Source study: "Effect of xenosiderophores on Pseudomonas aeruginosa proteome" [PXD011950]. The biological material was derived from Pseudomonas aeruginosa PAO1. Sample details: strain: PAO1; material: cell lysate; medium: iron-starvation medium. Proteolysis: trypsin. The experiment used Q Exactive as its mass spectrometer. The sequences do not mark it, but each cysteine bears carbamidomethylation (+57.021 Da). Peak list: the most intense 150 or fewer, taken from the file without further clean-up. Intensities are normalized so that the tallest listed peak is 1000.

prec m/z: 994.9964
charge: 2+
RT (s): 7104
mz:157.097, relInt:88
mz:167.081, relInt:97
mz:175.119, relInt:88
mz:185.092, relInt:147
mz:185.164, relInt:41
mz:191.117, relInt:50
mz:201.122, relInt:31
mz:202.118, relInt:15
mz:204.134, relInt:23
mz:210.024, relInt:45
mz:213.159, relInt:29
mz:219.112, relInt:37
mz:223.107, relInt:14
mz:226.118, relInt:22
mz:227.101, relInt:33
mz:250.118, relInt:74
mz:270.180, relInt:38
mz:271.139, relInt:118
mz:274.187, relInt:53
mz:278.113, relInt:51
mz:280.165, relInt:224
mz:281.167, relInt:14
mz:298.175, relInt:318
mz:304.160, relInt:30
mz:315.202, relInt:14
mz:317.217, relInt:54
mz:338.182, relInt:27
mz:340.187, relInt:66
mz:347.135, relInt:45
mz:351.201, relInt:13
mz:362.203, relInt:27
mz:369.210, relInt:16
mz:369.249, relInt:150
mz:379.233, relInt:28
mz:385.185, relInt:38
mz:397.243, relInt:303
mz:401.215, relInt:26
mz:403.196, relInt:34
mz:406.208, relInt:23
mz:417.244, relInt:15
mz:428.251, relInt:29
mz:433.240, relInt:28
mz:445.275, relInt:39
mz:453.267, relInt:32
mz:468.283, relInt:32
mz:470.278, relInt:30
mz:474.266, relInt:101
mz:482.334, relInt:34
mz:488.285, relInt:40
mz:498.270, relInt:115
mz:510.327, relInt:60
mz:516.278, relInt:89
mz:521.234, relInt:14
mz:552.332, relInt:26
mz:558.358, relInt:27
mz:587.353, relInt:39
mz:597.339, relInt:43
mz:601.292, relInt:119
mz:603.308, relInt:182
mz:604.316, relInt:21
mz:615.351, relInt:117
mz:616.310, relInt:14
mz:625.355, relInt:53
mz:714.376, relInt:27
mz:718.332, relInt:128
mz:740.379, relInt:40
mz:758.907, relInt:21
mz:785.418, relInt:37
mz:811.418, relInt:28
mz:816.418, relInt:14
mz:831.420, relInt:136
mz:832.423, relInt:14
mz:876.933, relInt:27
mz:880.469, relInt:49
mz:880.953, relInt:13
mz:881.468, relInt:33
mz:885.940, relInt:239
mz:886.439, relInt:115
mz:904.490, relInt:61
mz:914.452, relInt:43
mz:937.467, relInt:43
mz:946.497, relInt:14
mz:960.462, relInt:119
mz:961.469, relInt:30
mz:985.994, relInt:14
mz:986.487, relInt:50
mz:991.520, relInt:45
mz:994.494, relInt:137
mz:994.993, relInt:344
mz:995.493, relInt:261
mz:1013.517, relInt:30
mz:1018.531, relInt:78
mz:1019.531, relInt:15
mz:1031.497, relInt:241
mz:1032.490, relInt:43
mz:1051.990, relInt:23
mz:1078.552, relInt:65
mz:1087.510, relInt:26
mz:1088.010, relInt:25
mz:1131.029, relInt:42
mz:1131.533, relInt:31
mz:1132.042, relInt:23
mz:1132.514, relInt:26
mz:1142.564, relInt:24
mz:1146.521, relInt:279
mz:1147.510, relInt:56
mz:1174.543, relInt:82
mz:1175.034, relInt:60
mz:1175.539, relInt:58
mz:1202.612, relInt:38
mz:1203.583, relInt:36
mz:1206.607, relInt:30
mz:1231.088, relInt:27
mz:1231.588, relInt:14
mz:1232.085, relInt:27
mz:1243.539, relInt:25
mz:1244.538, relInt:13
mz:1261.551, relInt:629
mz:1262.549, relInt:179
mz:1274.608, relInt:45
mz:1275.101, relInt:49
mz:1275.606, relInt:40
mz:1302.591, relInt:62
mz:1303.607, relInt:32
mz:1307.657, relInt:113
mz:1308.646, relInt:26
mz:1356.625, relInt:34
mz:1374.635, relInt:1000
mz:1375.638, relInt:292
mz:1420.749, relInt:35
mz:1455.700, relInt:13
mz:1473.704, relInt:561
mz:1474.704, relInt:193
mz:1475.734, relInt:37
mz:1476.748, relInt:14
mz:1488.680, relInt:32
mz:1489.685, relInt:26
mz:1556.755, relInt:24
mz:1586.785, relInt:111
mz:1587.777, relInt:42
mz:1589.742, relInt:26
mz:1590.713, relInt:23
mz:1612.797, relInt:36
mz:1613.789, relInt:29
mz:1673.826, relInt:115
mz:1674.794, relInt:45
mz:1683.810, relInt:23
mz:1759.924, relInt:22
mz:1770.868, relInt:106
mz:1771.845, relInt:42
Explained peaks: 175.119: y1, 304.160: y2, 417.244: y3, 474.266: y4, 603.308: y5, 718.332: y6, 831.420: y7, 960.462: y8, 1031.497: y9, 1146.521: y10, 1261.551: y11, 1374.635: y12, 1473.704: y13, 1586.785: y14, 1673.826: y15, 1770.868: y16, 885.940: y16²⁺, 219.112: b2, 403.196: b4, 516.278: b5, 615.351: b6, 1243.539: y11-H2O, 1356.625: y12-H2O, 1455.700: y13-H2O, 876.933: y16-H2O²⁺, 385.185: b4-H2O, 498.270: b5-H2O, 597.339: b6-H2O, 191.117: a2, 488.285: a5, 587.353: a6, 985.994: p-H2O²⁺, 986.487: p-NH3²⁺, 994.993: p²⁺, 157.097: int PS-CO, 167.081: int PS-H2O, 185.092: int PS, 185.164: int LV-CO, 201.122: int SL, 213.159: int LV, 280.165: int PSL-H2O, 298.175: int PSL, 369.210: int APSL, 397.243: int PSLV, 510.327: int PSLVI, 625.355: int PSLVID, 281.167: int PSL-H2O isotope, 604.316: y5 isotope, 832.423: y7 isotope, 886.439: y16²⁺ isotope, 961.469: y8 isotope, 995.493: p²⁺ isotope, 1244.538: y11-H2O isotope, 1262.549: y11 isotope, 1375.638: y12 isotope, 1474.704: y13 isotope, 1587.777: y14 isotope
Proposed sequence: FAPSLVIDDAEIDEGLER
Assignment confidence: 99%
Modified residues: none
Formula: C87H137N21O32
Precursor error: +2.2 ppm
Cleavages seen: 16 of 17
Source protein: Succinylornithine transaminase/acetylornithine aminotransferase (aruC, O30508)
Residues: 378-395
Precursor neutral mass: 1987.978 Da
Order not fixed by the main ion series: F1-A2